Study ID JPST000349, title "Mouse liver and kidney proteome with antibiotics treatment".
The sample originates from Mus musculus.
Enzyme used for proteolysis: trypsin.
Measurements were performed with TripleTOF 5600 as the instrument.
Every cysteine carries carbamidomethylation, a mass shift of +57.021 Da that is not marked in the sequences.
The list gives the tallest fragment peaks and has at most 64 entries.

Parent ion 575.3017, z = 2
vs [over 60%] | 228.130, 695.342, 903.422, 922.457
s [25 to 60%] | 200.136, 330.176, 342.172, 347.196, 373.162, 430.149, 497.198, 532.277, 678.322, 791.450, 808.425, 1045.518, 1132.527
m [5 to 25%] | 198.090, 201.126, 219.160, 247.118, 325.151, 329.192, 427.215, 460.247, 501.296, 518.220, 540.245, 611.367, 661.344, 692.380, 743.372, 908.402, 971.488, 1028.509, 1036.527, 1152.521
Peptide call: NLNIYGQEAK [medium]
Measured neutral mass: 1148.589 Da
Explained peaks: a2 (200.136), y2-NH3 (201.126), b2 (228.130), b3-NH3 (325.151), b3 (342.172), y3 (347.196), y5 (532.277), y6-NH3 (678.322), y6 (695.342), y7 (808.425), y8 (922.457)